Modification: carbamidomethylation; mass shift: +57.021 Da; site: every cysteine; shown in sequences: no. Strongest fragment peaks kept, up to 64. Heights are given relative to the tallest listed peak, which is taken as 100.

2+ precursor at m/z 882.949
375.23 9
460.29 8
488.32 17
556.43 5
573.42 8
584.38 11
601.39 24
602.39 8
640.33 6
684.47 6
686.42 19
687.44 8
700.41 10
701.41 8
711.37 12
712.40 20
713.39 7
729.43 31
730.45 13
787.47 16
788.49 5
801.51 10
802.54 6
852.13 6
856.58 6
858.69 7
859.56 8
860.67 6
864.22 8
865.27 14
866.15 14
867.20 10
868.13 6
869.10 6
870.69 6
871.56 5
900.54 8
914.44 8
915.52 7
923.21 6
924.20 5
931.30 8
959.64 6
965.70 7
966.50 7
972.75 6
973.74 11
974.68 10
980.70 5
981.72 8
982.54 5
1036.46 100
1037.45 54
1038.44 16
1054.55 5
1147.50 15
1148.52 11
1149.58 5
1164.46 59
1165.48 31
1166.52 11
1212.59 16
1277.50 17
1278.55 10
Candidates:
1) LFNLIQPDIACFGEK | 0.90
PTMs: only the fixed ones
Formula: C81H125N19O23S
Calculated mass: 1763.8916 Da
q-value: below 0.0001
Measured neutral mass: 1763.883 Da
Order not fixed by the main ion series: L1-N3, P7-I9, C11-K15
Ion assignments:
1036.46,y9
1164.46,y10
1037.45,y9 M+1
1165.48,y10 M+1
729.43,b6
601.39,b5
712.40,b6-NH3
1277.50,y11
488.32,b4
1147.50,y10-NH3
730.45,b6 M+1
711.37,y6
1148.52,y10-NH3 M+1
584.38,b5-NH3
1278.55,y11 M+1
375.23,b3
460.29,a4
573.42,a5
602.39,b5 M+1
713.39,b6-NH3 M+1
640.33,y5
1054.55,b9

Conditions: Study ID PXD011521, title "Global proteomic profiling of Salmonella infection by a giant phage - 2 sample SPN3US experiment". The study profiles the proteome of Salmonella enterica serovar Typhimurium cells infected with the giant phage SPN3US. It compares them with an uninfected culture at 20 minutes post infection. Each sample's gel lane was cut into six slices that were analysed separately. Digested with trypsin. Run on LTQ Orbitrap Velos. Fragment m/z values are accurate only to about 0.5.